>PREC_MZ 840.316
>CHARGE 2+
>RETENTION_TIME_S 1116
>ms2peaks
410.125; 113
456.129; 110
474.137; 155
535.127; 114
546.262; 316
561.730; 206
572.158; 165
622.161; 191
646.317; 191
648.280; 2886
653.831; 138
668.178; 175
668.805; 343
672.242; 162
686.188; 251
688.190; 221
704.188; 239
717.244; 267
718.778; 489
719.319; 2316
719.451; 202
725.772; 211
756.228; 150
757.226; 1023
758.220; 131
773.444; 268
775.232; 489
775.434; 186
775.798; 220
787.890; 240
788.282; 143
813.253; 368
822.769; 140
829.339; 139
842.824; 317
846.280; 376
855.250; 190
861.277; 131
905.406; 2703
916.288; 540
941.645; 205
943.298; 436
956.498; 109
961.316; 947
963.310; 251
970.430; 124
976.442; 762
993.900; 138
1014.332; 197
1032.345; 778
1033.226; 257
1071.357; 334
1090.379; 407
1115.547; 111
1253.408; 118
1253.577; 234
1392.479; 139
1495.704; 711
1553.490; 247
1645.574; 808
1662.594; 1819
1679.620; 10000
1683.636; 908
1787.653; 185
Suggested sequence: EDGGDDDAWAGGNMNR
Chance of being right: 90%
PTMs: none | Chemical formula: C65H94N22O29S | Share of listed intensity explained: 64% | Bonds covered: 6 of 15 | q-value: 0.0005 | From protein: 18S rRNA aminocarboxypropyltransferase (TSR3, A0A9W4XPH9) | Residues: 224-239 | Precursor neutral mass: 1678.617 Da | Order not shown by the fragments: D2-D5, G11-R16
Peak annotations: b5-H2O = 456.129; b5 = 474.137; y6 = 648.280; b7-H2O = 686.188; b7 = 704.188; y7 = 719.319; b8-H2O = 757.226; b8 = 775.232; y15(2+) = 775.798; y8 = 905.406; b9-H2O = 943.298; b9 = 961.316; y9 = 976.442; b10-H2O = 1014.332; b10 = 1032.345; b11-H2O = 1071.357; parent = 1679.620

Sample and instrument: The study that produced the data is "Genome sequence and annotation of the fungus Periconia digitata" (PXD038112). The biological source of the sample is Periconia digitata. The sample: strain: Y3 (CNCM I-4278); material: mycelium. Proteins were digested with trypsin. Instrument: timsTOF Pro.